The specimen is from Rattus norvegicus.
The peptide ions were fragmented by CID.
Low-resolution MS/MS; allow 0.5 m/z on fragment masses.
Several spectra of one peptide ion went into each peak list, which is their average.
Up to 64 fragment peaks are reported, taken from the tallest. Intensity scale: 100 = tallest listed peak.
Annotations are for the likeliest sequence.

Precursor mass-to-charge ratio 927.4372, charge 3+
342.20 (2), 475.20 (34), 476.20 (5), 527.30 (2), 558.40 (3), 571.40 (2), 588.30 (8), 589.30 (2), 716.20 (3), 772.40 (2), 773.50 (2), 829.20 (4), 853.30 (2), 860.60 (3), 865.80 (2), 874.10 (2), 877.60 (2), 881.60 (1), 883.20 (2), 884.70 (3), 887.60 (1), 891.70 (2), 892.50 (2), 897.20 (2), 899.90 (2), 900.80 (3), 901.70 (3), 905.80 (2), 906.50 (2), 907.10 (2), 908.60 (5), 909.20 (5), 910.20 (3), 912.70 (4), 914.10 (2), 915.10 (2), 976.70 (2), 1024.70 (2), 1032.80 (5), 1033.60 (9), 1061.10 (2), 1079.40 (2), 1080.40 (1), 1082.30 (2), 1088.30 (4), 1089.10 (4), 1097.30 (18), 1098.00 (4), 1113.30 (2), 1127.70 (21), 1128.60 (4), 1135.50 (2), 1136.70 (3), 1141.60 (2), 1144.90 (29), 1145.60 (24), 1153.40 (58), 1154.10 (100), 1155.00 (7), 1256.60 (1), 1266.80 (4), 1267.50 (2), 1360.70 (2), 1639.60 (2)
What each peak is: y4 at 475.20 | y5 +L at 588.30 | y6 +Q at 716.20 | y7 +I at 829.20 | y10^2 +PSK at 571.40 | y19^2 at 1127.70 | b5 at 527.30 | b14 at 1639.60 | b16^2 +PS at 912.70 | b19^2 +KIQ at 1097.30 | b20^2 +L at 1153.40 | b22^2 +PE at 1266.80 | b20-H2O^2 or b20-NH3^2 at 1144.90 | y4 iso1 at 476.20 | y5 iso1 at 589.30
Likeliest peptide: ELNGLPIM[Oxidation]ESNYFDPSKIQLPEDD (90%)
Modified residues: oxidation on M8 | Elemental formula: C122H186N28O44S | Cleavages seen: 8 of 23 | Order not shown by the fragments: E1-L5, P6-D14, P15-S16, P21-E22